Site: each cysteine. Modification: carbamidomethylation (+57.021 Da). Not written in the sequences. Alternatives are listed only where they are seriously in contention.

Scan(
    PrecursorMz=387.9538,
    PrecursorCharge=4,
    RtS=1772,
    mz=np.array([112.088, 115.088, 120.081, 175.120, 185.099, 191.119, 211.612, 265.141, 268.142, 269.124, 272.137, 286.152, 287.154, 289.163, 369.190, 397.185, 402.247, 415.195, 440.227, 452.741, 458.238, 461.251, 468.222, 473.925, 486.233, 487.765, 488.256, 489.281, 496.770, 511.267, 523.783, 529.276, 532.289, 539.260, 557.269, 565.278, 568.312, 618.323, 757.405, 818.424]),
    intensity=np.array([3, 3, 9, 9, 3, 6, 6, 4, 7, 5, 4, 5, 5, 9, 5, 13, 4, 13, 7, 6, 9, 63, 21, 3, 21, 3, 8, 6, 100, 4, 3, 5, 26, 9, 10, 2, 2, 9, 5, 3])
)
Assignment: EREAAAFRESLNR [99%]
Modified residues: none | Formula: C64H105N23O22 | Calculated mass: 1547.7805 Da | Bond coverage: 11 of 12 | Species: Homo sapiens | Measured neutral mass: 1547.786 Da | Order not shown by the fragments: F7-R8
Fragment assignments:
mz,ion
496.770,y8++
461.251,y7++
532.289,y9++
468.222,b4-H2O+
486.233,b4+
397.185,b3-H2O+
415.195,b3+
557.269,b5+
120.081,immonium F
175.120,y1+
539.260,b5-H2O+
618.323,y5+
289.163,y2+
458.238,a4+
488.256,y8-NH3++
268.142,b2-H2O+
489.281,y4+
452.741,y7-NH3++
529.276,a5+
269.124,b2-NH3+
757.405,y6-NH3+
286.152,b2+
272.137,y2-NH3+
402.247,y3+
487.765,y8-H2O++
473.925,y12+++
112.088,immonium R-NH3
565.278,b10-H2O++

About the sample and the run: Source organism: Homo sapiens. Cleavage enzyme: trypsin. Ions fragmented via HCD.